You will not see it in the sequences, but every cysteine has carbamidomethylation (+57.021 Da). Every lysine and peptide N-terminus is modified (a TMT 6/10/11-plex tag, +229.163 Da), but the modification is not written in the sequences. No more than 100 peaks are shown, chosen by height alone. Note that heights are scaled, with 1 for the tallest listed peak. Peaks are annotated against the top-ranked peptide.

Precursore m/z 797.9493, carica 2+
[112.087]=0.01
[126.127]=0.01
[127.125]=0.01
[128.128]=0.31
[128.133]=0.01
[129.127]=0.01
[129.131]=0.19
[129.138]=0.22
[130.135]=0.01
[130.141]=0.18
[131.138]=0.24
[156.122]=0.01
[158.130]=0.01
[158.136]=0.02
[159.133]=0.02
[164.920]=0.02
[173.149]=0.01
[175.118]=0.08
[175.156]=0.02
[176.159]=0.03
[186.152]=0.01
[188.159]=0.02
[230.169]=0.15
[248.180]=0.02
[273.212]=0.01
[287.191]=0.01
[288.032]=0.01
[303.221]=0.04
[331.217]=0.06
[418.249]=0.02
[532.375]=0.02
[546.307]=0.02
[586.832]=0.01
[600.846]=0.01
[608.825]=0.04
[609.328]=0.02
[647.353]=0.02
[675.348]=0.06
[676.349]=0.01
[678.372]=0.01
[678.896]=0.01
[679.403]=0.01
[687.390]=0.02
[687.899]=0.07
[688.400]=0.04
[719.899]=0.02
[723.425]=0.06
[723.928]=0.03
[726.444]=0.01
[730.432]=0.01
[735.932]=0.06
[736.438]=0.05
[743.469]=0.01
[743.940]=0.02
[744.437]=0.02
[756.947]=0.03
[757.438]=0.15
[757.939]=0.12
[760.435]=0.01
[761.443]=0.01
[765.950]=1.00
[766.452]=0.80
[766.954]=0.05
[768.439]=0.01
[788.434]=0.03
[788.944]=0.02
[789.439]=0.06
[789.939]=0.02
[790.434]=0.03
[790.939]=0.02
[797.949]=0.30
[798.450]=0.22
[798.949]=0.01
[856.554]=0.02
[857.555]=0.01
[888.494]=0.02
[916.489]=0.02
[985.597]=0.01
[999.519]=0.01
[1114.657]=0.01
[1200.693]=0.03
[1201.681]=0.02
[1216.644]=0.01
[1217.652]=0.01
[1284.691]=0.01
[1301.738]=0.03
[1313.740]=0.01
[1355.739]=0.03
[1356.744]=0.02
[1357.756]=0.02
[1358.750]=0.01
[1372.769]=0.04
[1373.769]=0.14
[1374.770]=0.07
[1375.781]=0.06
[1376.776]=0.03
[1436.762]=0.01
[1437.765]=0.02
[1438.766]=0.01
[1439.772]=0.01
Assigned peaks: y1 +R = 175.118, y2 +K = 532.375, b1 +T = 331.217, b2 +S = 418.249, b3 +Q = 546.307, b4 +E = 675.348, b5 +I = 788.434, b6 +Q = 916.489, y4-CH4SO = 743.469, y5-CH4SO = 856.554, y6-CH4SO = 985.597, y8-CH4SO = 1200.693, a1 = 303.221, a4 = 647.353, a5 = 760.435, a6 = 888.494, parent-CH4SO²⁺ = 765.950, parent-NH3²⁺ = 789.439, parent²⁺ = 797.949, imm. R-NH3 = 112.087, tag ion = 230.169, tag reporter = 126.127, tag reporter = 127.125, tag reporter = 128.128, tag reporter = 128.133, tag reporter = 129.127, tag reporter = 129.131, tag reporter = 129.138, tag reporter = 130.135, tag reporter = 130.141, tag reporter = 131.138, b4 M+1 = 676.349, a5 M+1 = 761.443, parent-CH4SO²⁺ M+1 = 766.452, parent-CH4SO²⁺ M+2 = 766.954, parent-NH3²⁺ M+1 = 789.939, parent-NH3²⁺ M+2 = 790.434, parent-NH3²⁺ M+3 = 790.939, parent²⁺ M+1 = 798.450, parent²⁺ M+2 = 798.949, y5-CH4SO M+1 = 857.555
Candidate: TSQEIQM[Oxidation]KR (prob. 0.50) / TSQELQM[Oxidation]KR (prob. 0.50)
The I/L forms fit the peaks equally well.

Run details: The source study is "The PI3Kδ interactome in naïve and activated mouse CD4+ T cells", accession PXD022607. Material from Mus musculus was analysed. Experimental condition: material: CD4+ T cell blasts; extract: streptavidin affinity purification; mixed: p110δ-AviTag vs control pull-down, unstimulated vs TCR-stimulated. Digested with trypsin. Acquisition details: instrument Q Exactive Plus, fragmentation HCD.